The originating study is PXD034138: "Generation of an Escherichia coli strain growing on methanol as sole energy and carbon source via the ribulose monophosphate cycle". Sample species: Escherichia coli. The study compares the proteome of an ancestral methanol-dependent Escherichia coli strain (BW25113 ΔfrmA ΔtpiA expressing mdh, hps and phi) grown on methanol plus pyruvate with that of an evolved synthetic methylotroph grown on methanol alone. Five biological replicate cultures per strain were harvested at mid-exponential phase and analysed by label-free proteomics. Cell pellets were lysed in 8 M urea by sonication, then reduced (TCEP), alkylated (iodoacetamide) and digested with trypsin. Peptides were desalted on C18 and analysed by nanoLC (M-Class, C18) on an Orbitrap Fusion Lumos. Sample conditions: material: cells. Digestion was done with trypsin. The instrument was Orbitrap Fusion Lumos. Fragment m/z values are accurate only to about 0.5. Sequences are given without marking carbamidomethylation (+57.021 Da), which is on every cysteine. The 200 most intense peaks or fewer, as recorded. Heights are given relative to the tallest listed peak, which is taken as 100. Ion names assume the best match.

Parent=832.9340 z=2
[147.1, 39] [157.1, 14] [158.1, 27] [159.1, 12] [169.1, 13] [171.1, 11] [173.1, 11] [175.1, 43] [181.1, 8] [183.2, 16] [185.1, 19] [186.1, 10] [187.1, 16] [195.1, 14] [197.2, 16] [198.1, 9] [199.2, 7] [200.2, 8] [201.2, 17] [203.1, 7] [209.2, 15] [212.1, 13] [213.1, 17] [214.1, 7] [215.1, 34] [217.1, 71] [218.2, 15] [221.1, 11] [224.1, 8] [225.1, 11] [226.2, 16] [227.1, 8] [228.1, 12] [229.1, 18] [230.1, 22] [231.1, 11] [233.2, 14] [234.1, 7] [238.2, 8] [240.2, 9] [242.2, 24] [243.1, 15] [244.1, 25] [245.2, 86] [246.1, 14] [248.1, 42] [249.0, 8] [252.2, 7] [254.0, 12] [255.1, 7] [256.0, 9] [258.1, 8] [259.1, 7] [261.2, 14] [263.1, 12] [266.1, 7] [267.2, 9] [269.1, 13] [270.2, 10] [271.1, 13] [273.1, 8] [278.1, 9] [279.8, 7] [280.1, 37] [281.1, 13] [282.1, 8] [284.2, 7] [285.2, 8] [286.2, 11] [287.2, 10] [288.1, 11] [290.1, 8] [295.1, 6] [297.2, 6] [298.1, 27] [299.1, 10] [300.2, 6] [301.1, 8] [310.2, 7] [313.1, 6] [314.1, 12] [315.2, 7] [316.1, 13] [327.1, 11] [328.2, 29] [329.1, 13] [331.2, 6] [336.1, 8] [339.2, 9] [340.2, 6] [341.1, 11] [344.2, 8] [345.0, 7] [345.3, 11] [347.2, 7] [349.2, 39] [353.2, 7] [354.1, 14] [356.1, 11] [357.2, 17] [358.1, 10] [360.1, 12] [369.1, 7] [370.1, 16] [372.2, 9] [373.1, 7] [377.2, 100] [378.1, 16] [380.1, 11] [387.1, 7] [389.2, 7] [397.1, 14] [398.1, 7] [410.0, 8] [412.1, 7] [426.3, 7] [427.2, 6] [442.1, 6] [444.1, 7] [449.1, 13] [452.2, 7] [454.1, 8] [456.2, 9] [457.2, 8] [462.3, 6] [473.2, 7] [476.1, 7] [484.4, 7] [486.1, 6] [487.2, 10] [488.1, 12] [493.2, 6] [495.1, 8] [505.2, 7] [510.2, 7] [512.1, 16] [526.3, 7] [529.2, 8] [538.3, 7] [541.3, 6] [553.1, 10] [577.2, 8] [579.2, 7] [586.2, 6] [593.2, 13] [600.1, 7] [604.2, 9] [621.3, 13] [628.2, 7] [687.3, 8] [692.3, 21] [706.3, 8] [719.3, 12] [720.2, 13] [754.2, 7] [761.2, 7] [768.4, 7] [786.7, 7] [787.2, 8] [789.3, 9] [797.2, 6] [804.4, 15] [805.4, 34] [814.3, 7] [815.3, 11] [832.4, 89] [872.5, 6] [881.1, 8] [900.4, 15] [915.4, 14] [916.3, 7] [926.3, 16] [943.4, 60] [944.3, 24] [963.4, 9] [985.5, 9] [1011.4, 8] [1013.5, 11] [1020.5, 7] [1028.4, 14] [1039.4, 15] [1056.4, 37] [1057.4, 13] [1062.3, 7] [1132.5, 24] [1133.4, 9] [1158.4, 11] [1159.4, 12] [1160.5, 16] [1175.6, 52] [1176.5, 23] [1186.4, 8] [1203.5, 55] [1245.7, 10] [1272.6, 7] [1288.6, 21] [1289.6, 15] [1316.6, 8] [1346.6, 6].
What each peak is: 147.1 is y1, 158.1 is b1, 229.1 is b2, 230.1 is y2-H2O, 248.1 is y2, 288.1 is a3, 298.1 is b3-H2O, 316.1 is b3, 331.2 is y3-H2O, 349.2 is y3, 387.1 is a4, 397.1 is b4-H2O, 426.3 is y7^2+, 462.3 is y4, 512.1 is b5-NH3, 529.2 is b5, 814.3 is b7, 943.4 is b8, 944.3 is b8 isotope, 1056.4 is b9, 1057.4 is b9 isotope, 1203.5 is b10, 1316.6 is b11
Best candidate: (carb)-NASVNREELFITTK, probability 90%
Modified residues: carbamylation on the N-terminus | Chemical formula: C71H117N21O25 | Calculated mass: 1663.8529 Da | Precursor mass error: +0.3 ppm | Bonds covered: 11 of 13 | Protein: Methylglyoxal reductase DkgA (dkgA, Q8XBT6) | Location: 63-76